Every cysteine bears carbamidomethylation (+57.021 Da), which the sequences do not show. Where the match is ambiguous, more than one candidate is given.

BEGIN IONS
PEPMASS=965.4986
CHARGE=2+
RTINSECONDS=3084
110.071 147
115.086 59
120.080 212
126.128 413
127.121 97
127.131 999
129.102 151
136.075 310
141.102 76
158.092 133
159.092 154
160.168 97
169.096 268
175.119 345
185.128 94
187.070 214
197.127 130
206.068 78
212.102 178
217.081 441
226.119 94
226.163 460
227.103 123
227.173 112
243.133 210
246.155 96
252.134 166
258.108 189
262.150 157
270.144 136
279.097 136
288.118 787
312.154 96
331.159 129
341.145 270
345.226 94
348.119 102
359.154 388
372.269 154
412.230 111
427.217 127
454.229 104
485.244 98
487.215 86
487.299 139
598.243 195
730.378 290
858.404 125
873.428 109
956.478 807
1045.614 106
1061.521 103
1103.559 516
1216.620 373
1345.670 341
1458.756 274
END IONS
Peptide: TDAAILELFPENEQLAR (99%)
Modified residues: none
Molecular formula: C85H136N22O29
Monoisotopic mass: 1928.9844 Da
Error: -0.9 ppm
Cleavages seen: 11 of 16
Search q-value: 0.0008
Protein's organism: Actinosynnema pretiosum
Measured neutral mass: 1928.983 Da
Order not shown by the fragments: T1-D2, L8-F9, P10-E11, N12-E13, Q14-L15
Peak annotations: y1 175.119 | y2 246.155 | y4 487.299 | y6 730.378 | y8 956.478 | y10 1216.620 | y11 1345.670 | y12 1458.756 | b2 217.081 | b3 288.118 | b4 359.154 | y1-NH3 158.092 | b4-H2O 341.145 | b5-H2O 454.229 | a4 331.159 | int. AI 185.128 | int. DA 187.070 | int. PE 227.103 | int. IL 227.173 | int. LE 243.133 | int. EQ 258.108 | int. PENEQ 598.243 | imm(F) 120.080

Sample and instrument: This one is from Actinosynnema pretiosum. The sample: strain: ATCC 31280; material: mycelium cell lysate; genotype: wild type; extract: photoaffinity probe pull-down, streptavidin enrichment; tmt mix: dead-YNE control probe (126) and QG-YNE AP-3 probe (127). The proteins were cleaved with trypsin. Fragmentation was carried out by HCD, with Orbitrap Fusion Lumos as the instrument.